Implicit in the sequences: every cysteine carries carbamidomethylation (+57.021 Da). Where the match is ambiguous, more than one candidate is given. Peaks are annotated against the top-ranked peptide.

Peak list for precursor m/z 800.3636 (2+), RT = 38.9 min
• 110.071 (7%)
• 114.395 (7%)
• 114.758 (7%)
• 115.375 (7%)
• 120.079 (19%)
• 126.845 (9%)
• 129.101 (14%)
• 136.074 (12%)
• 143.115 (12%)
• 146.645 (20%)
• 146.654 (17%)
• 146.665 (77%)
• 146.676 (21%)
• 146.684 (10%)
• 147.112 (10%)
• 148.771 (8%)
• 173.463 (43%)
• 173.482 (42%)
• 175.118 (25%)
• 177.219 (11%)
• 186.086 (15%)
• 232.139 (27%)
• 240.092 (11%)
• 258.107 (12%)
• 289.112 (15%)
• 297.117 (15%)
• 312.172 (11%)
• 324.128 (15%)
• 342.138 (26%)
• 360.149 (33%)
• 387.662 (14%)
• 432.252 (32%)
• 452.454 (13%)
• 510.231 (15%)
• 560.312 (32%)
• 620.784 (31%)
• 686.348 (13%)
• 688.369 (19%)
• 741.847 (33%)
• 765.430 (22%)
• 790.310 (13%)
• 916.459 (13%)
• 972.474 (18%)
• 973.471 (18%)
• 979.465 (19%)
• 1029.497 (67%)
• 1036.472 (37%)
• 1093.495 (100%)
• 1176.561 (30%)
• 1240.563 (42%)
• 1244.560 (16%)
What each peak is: 120.079 imm F, 175.118 y1+, 186.086 int. QG, 232.139 y2+, 289.112 b4+, 342.138 b5-H2O+, 360.149 b5+, 432.252 y4+, 510.231 y11-NH3++, 560.312 y6+, 620.784 y13++, 688.369 y7+, 972.474 y11-CH4SO+, 973.471 y11-CH4SO+ 13C, 979.465 y10+, 1029.497 y12-CH4SO+, 1036.472 y11+, 1093.495 y12+, 1176.561 y13-CH4SO+, 1240.563 y13+
Proposed peptides:
* SSGGAFGGGSM[Oxidation]QGASLGR (prob. 0.99)
Modified residues: oxidation on M11; Elemental formula: C63H102N22O25S; Cleavages seen: 10 of 17; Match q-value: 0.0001; Measured neutral mass: 1598.713 Da; Order not shown by the fragments: S1-G4, G9-M11, G13-A14, S15-L16

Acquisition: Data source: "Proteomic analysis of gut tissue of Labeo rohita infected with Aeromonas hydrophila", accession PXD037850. organism=Labeo rohita. Recorded for this sample: material: intestine tissue; treatment: vehicle (PBS injection); time: 48 hours post infection. Proteolytic enzyme: trypsin. Spectra were acquired by HCD fragmentation; the instrument was Orbitrap Fusion.